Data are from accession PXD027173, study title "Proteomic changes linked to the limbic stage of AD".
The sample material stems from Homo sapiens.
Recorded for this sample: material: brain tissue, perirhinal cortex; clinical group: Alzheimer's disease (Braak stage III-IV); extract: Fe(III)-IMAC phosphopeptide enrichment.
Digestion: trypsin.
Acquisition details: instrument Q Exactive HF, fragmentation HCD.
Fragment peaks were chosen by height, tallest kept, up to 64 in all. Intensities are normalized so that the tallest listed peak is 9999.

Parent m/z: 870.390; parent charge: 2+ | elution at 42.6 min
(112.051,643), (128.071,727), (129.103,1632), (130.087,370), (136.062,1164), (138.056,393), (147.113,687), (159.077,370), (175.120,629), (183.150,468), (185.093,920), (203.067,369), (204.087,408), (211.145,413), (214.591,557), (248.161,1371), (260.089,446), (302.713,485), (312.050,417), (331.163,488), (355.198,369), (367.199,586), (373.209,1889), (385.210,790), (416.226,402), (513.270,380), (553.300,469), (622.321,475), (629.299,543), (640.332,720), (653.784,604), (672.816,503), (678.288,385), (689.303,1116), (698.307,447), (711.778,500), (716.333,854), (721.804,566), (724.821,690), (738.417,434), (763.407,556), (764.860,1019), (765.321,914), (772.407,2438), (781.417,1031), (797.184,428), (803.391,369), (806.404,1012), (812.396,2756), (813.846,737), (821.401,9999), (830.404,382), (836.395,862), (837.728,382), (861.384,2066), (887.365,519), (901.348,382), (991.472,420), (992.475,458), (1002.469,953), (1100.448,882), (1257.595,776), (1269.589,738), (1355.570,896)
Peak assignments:
ion	m/z
y1	147.113
y3	373.209
y7	836.395
y9	1100.448
y12	1355.570
y12^2	678.288
y13^2	721.804
y14^2	765.321
y15^2	813.846
b2	211.145
b4	385.210
b6	553.300
b7	640.332
y1-H2O	129.103
y1-NH3	130.087
y3-H2O	355.198
y5-H3PO4	513.270
y7-H3PO4	738.417
y9-H3PO4	1002.469
y12-H3PO4	1257.595
y12-H3PO4^2	629.299
y13-H3PO4^2	672.816
y14-H3PO4^2	716.333
y15-H3PO4^2	764.860
b4-H2O	367.199
b7-H2O	622.321
b9-H3PO4	806.404
b13-H3PO4	1269.589
a2	183.150
precursor-H3PO4^2	821.401
precursor-H2O^2	861.384
internal AS	159.077
internal PS	185.093
Putative IDs:
1. LPSSPASPS[Phospho]PKGT[Phospho]PEK 99%
Calculated monoisotopic mass: 1738.7580 Da
Intensity explained: 61%
Backbone bonds with an ion: 9 of 15
Source protein: Band 4.1-like protein 1 (EPB41L1, Q9H4G0)
Neutral mass: 1738.765 Da
Residues the ladder does not order: P5-A6, P8-S9, P10-T13, P14-E15